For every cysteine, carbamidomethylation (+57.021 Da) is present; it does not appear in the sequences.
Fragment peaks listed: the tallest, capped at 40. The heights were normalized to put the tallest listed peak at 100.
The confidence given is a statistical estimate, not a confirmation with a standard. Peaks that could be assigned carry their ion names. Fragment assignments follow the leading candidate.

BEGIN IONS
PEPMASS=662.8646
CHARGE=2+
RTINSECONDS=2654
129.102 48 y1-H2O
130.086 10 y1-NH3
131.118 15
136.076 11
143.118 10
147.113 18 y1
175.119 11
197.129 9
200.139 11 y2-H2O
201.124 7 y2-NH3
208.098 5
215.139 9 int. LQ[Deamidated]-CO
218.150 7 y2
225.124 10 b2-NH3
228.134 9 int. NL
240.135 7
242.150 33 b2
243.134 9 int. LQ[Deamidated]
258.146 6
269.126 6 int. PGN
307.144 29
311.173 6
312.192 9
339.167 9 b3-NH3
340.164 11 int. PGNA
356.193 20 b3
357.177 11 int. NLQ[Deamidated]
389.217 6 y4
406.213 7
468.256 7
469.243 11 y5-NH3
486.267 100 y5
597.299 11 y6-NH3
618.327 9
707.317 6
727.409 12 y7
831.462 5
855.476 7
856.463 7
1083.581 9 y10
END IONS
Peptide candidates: {"LQNLQ[Deamidated]LQPGNAK": "moderate", "LQN[Deamidated]LQLQPGNAK": "very weak"}
These differ only in where the modification sits.
Taxon: Homo sapiens | Observed mass: 1323.715 Da

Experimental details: Biological source: Homo sapiens. The sample: clinical group: histologically normal; time: fetal; material: liver; extract: basic reversed-phase peptide fractionation; method: basic reversed-phase fractionation, LTQ Orbitrap Elite; fraction: 09. Protease: trypsin. Precursors were fragmented using HCD.